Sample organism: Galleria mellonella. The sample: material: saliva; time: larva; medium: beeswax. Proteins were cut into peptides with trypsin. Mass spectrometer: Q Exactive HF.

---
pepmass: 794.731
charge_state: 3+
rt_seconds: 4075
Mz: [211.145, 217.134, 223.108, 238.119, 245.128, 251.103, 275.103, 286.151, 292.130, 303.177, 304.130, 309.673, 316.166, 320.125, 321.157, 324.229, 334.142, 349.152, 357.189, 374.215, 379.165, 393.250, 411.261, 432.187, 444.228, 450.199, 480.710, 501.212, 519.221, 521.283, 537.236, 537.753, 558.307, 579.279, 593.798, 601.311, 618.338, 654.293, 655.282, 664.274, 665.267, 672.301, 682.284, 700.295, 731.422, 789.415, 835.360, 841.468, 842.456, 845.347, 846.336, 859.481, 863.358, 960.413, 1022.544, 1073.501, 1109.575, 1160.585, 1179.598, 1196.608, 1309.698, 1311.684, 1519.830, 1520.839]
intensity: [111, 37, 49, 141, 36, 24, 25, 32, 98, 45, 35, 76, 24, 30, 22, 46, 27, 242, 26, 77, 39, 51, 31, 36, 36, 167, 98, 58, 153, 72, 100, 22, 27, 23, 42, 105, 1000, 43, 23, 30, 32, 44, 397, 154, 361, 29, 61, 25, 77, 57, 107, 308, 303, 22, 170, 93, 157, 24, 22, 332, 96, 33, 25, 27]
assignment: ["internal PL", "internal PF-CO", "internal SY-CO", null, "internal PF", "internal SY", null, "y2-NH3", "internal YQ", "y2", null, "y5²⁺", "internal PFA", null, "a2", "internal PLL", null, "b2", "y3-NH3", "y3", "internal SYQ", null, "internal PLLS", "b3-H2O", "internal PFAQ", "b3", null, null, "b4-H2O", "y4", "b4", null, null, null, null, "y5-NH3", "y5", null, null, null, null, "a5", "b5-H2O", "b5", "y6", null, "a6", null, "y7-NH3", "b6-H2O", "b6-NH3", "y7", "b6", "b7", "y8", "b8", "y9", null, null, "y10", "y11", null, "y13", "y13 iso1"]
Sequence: (cam)-YQTSYYPLLSSYQLPFAQR - likely
Neutral mass: 2381.171 Da